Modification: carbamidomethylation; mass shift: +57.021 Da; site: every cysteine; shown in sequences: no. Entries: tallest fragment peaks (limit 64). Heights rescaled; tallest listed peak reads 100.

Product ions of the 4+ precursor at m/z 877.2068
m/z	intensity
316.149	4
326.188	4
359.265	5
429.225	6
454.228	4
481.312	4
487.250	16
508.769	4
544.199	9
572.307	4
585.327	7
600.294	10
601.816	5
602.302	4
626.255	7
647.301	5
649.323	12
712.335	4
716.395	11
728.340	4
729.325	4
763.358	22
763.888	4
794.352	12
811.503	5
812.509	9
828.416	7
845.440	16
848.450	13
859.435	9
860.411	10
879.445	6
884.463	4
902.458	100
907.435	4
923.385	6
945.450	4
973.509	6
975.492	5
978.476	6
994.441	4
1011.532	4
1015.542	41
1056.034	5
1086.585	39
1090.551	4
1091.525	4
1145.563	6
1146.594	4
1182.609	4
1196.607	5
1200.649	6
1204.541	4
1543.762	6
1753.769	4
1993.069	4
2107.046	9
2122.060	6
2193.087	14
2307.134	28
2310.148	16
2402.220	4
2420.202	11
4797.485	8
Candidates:
1. NLDKEYLPIGGLAEFCKASAELALGENNEVLK: 0.95
Modifications: only the fixed ones
Elemental formula: C155H249N39O51S
Mass error: +4.9 ppm
Matched intensity: 63%
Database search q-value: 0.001
Source protein: Aspartate aminotransferase, mitochondrial (Got2, P05202)
Protein's organism: Mus musculus
Residues the ladder does not order: N1-E5, L7-P8, E14-S19, A20-E21, N27-E29, V30-K32
Fragment matches: 359.265 = y3, 716.395 = y6, 845.440 = y7, 902.458 = y8, 1015.542 = y9, 2122.060 = y19, 2193.087 = y20, 600.294 = b5, 763.358 = b6, 973.509 = b8, 487.250 = b8++, 1086.585 = b9, 572.307 = b10++, 1200.649 = b11, 2107.046 = b19, 2307.134 = b21, 2420.202 = b22, 585.327 = y5-NH3, 828.416 = y7-NH3, 884.463 = y8-H2O, 454.228 = b4-NH3, 859.435 = b7-NH3, 1182.609 = b11-H2O, 1145.563 = b21-NH3++, 2402.220 = b22-H2O

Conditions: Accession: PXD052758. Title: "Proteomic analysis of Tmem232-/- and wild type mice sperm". Organism(s): Mus musculus. Recorded for this sample: material: sperm from caudal epididymis; time: 8 weeks old; multiplexed genotypes: Tmem232 knockout and wild type. Digestion of the proteins employed trypsin. Instrument = timsTOF Pro. Where isotope peaks gave a fragment's charge, it was converted to its singly charged m/z.